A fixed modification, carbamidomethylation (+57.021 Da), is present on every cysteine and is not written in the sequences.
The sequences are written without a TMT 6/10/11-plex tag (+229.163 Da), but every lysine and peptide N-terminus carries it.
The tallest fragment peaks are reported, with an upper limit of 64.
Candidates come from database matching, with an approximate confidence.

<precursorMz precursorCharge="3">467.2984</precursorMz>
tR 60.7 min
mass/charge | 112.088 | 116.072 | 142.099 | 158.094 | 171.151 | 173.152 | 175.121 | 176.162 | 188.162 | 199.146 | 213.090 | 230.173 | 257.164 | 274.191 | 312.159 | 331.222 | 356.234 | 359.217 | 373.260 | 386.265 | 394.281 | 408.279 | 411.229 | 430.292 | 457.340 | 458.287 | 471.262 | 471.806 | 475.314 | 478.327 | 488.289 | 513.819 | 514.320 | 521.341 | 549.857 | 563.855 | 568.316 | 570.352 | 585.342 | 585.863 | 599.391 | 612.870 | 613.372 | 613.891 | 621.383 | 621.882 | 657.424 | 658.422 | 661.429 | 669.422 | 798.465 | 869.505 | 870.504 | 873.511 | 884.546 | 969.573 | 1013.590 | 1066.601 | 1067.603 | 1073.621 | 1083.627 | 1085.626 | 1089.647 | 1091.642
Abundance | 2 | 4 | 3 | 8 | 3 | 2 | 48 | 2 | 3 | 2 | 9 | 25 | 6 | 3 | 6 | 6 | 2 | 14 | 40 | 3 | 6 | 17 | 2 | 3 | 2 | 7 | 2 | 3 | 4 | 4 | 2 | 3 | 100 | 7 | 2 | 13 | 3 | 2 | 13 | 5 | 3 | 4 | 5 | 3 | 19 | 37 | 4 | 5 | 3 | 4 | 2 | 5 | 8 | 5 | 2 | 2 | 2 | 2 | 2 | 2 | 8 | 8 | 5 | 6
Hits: {"EVKPDVVR": 0.99}
Formula: C57[13C]8H112N14[15N]2O17
Share of listed intensity explained: 66%
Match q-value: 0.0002
Organism: Desulfitobacterium hafniense
Observed mass: 1398.873 Da
Fragment ions: 514.320 b5^2 | 175.121 y1 | 373.260 y3 | 230.173 whole tag | 408.279 b3^2 | 359.217 b1 | 563.855 b6^2 | 585.342 y5 | 213.090 int(PD) | 158.094 y1-NH3 | 458.287 b2 | 521.341 y7^2 | 312.159 int(PDV) | 257.164 y2-NH3 | 331.222 a1 | 669.422 int(VKPD) | 274.191 y2 | 568.316 y5-NH3 | 171.151 int(VV-CO) | 430.292 a2 | 471.806 y6^2 | 570.352 int(KPD) | 199.146 int(VV) | 457.340 int(VK) | 471.262 y4-NH3 | 112.088 imm R-NH3 | 411.229 int(PDVV) | 488.289 y4 | 356.234 y3-NH3

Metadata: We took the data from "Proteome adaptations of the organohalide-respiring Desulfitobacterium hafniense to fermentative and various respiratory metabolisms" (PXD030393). This one is from Desulfitobacterium hafniense DCB-2. Digestion enzyme: trypsin. The instrument in this experiment was Orbitrap Fusion Lumos; ions were fragmented by HCD.